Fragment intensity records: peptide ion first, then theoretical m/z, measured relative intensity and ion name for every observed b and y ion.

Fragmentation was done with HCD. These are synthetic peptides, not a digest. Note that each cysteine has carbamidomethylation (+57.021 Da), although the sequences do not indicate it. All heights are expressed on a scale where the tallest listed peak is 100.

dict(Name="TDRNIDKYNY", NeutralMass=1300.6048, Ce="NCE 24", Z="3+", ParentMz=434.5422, ms2={182.081: (76, "y1"), 217.082: (7, "b2"), 244.117: (4, "b4(2+)"), 296.124: (5, "y2"), 300.659: (7, "b5(2+)"), 358.172: (18, "b6(2+)"), 373.183: (5, "b3"), 408.200: (15, "y6(2+)"), 422.220: (7, "b7(2+)"), 459.187: (4, "y3"), 487.226: (55, "b4"), 503.751: (22, "b8(2+)"), 543.272: (40, "y8(2+)"), 560.773: (100, "b9(2+)"), 587.282: (16, "y4"), 600.310: (13, "b5"), 600.786: (73, "y9(2+)"), 702.309: (64, "y5"), 715.337: (22, "b6"), 815.393: (2, "y6"), 843.432: (4, "b7")})

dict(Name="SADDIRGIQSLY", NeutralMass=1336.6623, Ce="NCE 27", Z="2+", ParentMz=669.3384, ms2={159.076: (21, "b2"), 182.081: (49, "y1"), 274.103: (9, "b3"), 295.165: (25, "y2"), 382.197: (6, "y3"), 389.130: (10, "b4"), 414.714: (3, "b8(2+)"), 478.743: (21, "b9(2+)"), 502.214: (3, "b5"), 510.256: (6, "y4"), 522.259: (41, "b10(2+)"), 578.801: (5, "b11(2+)"), 658.315: (13, "b6"), 715.337: (4, "b7"), 828.421: (48, "b8"), 836.462: (13, "y7"), 949.547: (7, "y8"), 956.480: (65, "b9"), 1043.512: (100, "b10"), 1064.573: (7, "y9"), 1156.596: (45, "b11"), 1179.600: (18, "y10")})

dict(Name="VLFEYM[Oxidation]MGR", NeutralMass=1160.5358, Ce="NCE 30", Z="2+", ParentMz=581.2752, ms2={175.119: (4, "y1"), 213.160: (45, "b2"), 232.140: (4, "y2"), 337.143: (6, "y5(2+)"), 360.228: (4, "b3"), 363.181: (6, "y3"), 475.199: (21, "y7(2+)"), 489.271: (2, "b4"), 510.216: (10, "y4"), 531.741: (4, "y8(2+)"), 673.280: (45, "y5"), 802.322: (41, "y6"), 949.391: (100, "y7"), 1062.475: (12, "y8")})

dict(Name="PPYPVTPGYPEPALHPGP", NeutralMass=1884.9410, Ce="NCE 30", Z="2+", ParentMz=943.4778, ms2={173.092: (21, "y2"), 195.113: (21, "b2"), 358.176: (14, "b3"), 455.229: (35, "b4"), 591.325: (20, "y6"), 716.367: (5, "y14(2+)"), 752.398: (19, "b7"), 808.909: (37, "b15(2+)"), 809.419: (19, "b8"), 817.420: (14, "y8"), 846.425: (11, "y16(2+)"), 857.435: (47, "b16(2+)"), 894.951: (100, "y17(2+)"), 972.483: (11, "b9"), 1069.535: (34, "b10"), 1134.558: (33, "y11"), 1198.578: (12, "b11"), 1295.631: (26, "b12"), 1366.668: (6, "b13"), 1431.727: (28, "y14"), 1479.752: (25, "b14"), 1691.843: (9, "y16")})

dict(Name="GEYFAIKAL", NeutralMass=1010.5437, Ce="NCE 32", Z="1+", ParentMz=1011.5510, ms2={187.071: (5, "b2"), 331.234: (70, "y3"), 350.135: (63, "b3"), 444.318: (16, "y4"), 497.203: (33, "b4"), 515.355: (8, "y5"), 568.240: (100, "b5"), 681.324: (21, "b6"), 809.419: (4, "b7"), 880.456: (49, "b8")})

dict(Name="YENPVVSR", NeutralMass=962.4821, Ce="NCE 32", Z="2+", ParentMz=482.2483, ms2={175.119: (6, "y1"), 262.151: (11, "y2"), 279.174: (20, "y5(2+)"), 293.113: (42, "b2"), 336.195: (3, "y6(2+)"), 361.219: (16, "y3"), 407.156: (7, "b3"), 460.288: (13, "y4"), 557.341: (100, "y5"), 671.383: (90, "y6"), 800.426: (25, "y7")})

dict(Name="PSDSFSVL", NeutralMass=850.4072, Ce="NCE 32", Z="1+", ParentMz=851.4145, ms2={185.092: (17, "b2"), 231.170: (6, "y2"), 300.119: (100, "b3"), 387.151: (87, "b4"), 534.219: (32, "b5"), 621.251: (39, "b6"), 720.320: (12, "b7")})